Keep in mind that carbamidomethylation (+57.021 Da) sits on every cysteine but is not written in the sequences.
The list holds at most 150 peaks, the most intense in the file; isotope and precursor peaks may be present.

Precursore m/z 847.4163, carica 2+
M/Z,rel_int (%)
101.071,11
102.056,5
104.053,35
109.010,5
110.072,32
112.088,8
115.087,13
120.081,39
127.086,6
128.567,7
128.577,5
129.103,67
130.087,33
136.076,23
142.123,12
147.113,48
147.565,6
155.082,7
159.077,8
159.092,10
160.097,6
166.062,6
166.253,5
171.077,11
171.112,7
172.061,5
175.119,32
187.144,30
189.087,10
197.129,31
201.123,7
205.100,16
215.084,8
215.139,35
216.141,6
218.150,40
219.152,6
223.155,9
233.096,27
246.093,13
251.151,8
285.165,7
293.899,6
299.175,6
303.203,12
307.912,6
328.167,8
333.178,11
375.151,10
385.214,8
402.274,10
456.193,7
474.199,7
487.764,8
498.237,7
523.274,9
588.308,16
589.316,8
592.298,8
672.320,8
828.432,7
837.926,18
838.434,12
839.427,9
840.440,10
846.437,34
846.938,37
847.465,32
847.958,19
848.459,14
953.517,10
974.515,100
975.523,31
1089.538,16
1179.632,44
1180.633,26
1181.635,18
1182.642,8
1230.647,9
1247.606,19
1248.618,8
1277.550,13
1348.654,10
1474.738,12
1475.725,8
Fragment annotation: 974.515 is y10, 129.103 is y1-H2O, 147.113 is y1, 215.139 is b2, 104.053 is immonium M, 130.087 is y1-NH3, 197.129 is b2-H2O, 975.523 is y10 M+1, 187.144 is a2, 1247.606 is y13, 1089.538 is y11, 303.203 is y3, 1348.654 is y14, 402.274 is y4, 375.151 is int(TSAD), 1248.618 is y13 M+1, 328.167 is b3-H2O, 487.764 is y10 2+, 216.141 is b2 M+1, 102.056 is immonium E
Best hit: ITMTSADPGTTSEVGVK - 99%
PTMs: none | Calculated monoisotopic mass: 1692.8240 Da | Error: -3.5 ppm | Share of listed intensity explained: 38% | Protein's organism: Bordetella bronchiseptica | Order not shown by the fragments: I1-T2, S5-A6, P8-E13, G15-V16

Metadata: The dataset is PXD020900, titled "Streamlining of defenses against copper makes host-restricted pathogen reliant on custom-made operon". The origin of the sample is Bordetella bronchiseptica. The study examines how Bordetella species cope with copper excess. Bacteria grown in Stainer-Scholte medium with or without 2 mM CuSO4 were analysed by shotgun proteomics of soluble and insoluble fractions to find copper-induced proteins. Experimental condition: material: cells; medium: Stainer-Scholte medium. The enzyme used for digestion was trypsin. Acquisition was done on Q Exactive.